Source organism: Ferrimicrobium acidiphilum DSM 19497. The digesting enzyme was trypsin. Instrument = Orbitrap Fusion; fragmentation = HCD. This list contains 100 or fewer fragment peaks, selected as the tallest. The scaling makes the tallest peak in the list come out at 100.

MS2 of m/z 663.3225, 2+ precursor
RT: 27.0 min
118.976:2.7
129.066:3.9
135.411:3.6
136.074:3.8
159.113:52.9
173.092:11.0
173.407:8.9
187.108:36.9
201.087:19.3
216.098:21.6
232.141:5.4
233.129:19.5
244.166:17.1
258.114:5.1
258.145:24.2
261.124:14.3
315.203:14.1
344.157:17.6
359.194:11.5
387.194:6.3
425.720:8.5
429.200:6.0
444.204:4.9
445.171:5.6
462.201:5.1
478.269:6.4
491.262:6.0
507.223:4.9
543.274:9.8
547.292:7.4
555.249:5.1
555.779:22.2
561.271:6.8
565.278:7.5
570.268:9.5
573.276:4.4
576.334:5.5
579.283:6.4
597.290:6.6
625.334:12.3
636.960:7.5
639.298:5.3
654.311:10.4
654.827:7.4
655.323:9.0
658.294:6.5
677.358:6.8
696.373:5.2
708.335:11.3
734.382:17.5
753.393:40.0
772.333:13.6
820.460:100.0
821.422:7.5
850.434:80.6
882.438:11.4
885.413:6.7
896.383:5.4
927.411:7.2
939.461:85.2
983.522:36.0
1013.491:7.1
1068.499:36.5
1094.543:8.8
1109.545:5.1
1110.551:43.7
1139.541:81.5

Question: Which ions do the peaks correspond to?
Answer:
m/z 244.166: y2 +PK
m/z 315.203: y3 +A
m/z 478.269: y4 +Y
m/z 625.334: y5 +F
m/z 696.373: y6 +A
m/z 753.393: y7 +G
m/z 882.438: y8 +E
m/z 939.461: y9 +G
m/z 1068.499: y10 +E
m/z 1139.541: y11 +A
m/z 570.268: y11++
m/z 187.108: b2 +SV
m/z 258.145: b3 +A
m/z 444.204: b5 +EG
m/z 561.271: y11-H2O++
m/z 159.113: a2
m/z 654.311: parent-H2O++
m/z 129.066: GA internal
m/z 173.092: AE-CO internal
m/z 201.087: AE internal
m/z 136.074: immonium Y

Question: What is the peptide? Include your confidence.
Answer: SVAEGEGAFYAPK [confident, 99%]

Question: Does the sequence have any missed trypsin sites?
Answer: No, none.

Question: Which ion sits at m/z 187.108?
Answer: m/z 187.108 = b2; the first 2 residues (SV), charge 1+.

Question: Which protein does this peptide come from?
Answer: Threonine--tRNA ligase (thrZ, A0A0D8FXE8), residues 454 to 466.

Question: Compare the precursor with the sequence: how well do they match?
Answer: Calculated m/z 663.3222 implies an error of +0.4 ppm.